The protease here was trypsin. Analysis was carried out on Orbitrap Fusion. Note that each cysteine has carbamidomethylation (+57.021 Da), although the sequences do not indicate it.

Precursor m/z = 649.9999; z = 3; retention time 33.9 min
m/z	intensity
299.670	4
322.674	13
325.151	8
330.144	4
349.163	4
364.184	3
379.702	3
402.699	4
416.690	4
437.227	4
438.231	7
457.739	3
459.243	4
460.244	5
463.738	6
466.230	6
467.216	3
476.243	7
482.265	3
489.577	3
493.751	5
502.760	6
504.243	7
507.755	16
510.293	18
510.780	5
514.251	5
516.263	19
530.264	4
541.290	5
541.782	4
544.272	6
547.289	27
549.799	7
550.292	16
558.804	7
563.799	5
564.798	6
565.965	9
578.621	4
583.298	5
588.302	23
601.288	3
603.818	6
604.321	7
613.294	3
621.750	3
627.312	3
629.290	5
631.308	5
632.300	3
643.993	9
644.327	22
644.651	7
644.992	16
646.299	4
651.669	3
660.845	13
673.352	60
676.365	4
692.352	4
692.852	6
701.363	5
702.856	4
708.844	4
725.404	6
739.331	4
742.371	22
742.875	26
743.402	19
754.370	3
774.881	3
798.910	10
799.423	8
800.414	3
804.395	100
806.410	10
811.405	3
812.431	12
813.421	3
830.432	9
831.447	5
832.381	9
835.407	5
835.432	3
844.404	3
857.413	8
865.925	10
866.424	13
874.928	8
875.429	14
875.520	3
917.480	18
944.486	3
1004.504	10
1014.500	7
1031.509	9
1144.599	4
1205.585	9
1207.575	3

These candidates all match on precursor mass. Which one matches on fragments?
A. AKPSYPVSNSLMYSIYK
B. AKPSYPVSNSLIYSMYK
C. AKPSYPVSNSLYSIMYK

A.

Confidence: 0.99
Peak identities:
322.67: b6 2+
364.18: int. YSI
402.70: y6 2+
459.24: y7 2+
463.74: b9-H2O 2+
493.75: y8-H2O 2+
502.76: y8 2+
507.76: b10-NH3 2+
510.29: y4
516.26: b10 2+
530.26: b5-NH3
544.27: int. PSYPV
547.29: b5
563.80: b11-H2O 2+
627.31: b6-NH3
631.31: int. PSYPVS
643.99: precursor-H2O 3+
644.33: precursor-NH3 3+
673.35: y5
692.35: y12-H2O 2+
692.85: y12-NH3 2+
701.36: y12 2+
725.40: b7-H2O
743.40: b7
754.37: b14-H2O 2+
804.40: y6
811.41: b15-NH3 2+
812.43: b8-H2O
813.42: b8-NH3
830.43: b8
865.93: y15-H2O 2+
866.42: y15-NH3 2+
874.93: y15 2+
875.43: y15 2+ M+1
917.48: y7
944.49: b9
1004.50: y8
1014.50: b10-NH3
1031.51: b10
1144.60: b11
1205.59: y10